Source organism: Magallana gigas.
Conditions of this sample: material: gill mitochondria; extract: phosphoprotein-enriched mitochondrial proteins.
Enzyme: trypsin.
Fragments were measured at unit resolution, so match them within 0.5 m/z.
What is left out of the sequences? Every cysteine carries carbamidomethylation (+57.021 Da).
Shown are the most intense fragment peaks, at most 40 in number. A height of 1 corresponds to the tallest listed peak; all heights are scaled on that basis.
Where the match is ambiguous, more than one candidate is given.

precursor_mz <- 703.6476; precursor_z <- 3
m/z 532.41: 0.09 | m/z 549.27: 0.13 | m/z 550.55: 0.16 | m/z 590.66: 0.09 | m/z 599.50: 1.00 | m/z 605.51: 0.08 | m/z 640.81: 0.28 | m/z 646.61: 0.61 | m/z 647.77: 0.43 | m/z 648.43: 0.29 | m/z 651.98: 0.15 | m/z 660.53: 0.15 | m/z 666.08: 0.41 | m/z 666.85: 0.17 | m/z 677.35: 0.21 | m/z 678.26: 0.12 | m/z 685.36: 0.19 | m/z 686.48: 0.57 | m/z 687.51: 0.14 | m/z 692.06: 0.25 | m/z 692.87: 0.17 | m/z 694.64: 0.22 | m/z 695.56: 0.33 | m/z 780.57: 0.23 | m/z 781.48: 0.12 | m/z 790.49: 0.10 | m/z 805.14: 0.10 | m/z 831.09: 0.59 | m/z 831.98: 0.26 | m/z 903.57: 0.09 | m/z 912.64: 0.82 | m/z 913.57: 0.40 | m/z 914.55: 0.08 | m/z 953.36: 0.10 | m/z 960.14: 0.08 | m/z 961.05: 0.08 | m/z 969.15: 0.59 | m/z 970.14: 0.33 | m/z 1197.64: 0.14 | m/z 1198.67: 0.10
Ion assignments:
- 549.27: y(8)^2+
- 694.64: y(10)^2+
- 780.57: y(12)^2+
- 831.09: y(13)^2+
- 912.64: y(14)^2+
- 969.15: y(15)^2+
- 903.57: y(14)-18^2+
- 646.61: y(15)^3+ or b(11)-18^2+
Top hit: TALYTGNYQHCINECHK
Reliability: confident, 99%
Also possible: none close
Modifications: only the fixed ones; Molecular formula: C89H133N27O29S2; Calculated monoisotopic mass: 2107.9204 Da; Explained intensity: 31%; Cleavages seen: 6 of 16; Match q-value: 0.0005; Protein match: Coatomer subunit epsilon (A0A8W8HRP2); Residues: 15-31; Protein's organism: Magallana gigas; Order taken from the database: T1-A2, G6-N7, Y8-Q9, H10-K17